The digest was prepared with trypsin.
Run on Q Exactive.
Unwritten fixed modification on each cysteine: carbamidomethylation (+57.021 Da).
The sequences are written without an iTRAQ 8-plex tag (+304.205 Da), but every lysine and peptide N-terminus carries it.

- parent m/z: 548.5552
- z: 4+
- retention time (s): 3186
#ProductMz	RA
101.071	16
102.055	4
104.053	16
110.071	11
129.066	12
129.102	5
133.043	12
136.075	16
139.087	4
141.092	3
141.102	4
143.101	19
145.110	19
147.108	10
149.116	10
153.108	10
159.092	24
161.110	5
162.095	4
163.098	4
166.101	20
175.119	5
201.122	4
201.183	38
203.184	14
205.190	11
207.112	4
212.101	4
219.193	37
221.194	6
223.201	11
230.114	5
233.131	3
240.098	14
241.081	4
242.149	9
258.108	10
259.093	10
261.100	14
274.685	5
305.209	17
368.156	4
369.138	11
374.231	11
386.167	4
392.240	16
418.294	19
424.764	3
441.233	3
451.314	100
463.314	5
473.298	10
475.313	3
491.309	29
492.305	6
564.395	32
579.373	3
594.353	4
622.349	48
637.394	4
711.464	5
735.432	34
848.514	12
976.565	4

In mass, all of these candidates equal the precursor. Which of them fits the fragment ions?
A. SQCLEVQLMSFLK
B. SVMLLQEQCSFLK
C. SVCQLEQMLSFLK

B - SVMLLQEQCSFLK. b and y ions with a match: 4 for A, 9 for B and 5 for C.

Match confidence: firm, 99%
Fragment annotation: imm(Q) (101.071) | imm(E) (102.055) | imm(M) (104.053) | imm(C(cam)) (133.043) | whole tag (305.209) | b1 (392.240) | y1 (451.314) | a2 (463.314) | b2-H2O (473.298) | b2 (491.309) | y2 (564.395) | a3 (594.353) | b3 (622.349) | y3 (711.464) | b4 (735.432) | b5 (848.514) | b6 (976.565)